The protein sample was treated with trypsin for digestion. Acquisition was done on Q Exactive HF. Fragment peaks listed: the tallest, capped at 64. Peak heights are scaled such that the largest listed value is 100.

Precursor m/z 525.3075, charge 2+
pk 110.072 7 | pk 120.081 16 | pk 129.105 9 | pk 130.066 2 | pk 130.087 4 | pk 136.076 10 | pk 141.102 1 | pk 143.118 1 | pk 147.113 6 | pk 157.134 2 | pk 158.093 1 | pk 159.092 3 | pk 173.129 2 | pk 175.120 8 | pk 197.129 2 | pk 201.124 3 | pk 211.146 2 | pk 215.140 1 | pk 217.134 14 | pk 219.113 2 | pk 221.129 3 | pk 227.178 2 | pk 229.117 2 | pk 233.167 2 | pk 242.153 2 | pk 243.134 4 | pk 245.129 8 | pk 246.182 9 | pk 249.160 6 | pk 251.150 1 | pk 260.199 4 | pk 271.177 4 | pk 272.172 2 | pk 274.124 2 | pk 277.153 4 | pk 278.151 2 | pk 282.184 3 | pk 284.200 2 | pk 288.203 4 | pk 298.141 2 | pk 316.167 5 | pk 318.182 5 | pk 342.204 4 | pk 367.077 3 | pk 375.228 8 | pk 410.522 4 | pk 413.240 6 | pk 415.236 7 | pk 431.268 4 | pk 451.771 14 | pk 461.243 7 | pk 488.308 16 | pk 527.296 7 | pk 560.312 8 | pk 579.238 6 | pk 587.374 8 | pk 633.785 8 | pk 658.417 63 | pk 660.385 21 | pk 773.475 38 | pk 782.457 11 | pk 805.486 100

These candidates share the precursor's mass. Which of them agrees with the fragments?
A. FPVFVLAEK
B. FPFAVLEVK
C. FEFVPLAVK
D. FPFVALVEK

Option B: FPFAVLEVK. Matched fragment ions of the b and y series: 4 for A, 9 for B, 3 for C and 7 for D.

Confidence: 99%
Peak labels: y1 (147.11), y2 (246.18), y3 (375.23), y4 (488.31), y5 (587.37), y6 (658.42), y7 (805.49), y8^2 (451.77), b2 (245.13), y1-NH3 (130.09), a2 (217.13), int. EV-CO (201.12), int. LE-CO (215.14), int. FA (219.11), int. EV (229.12), int. LE (243.13), int. PFA (316.17), int. FAV (318.18), int. VLE (342.20), int. AVLE (413.24), int. PFAV (415.24), int. FAVL (431.27), F immonium (120.08)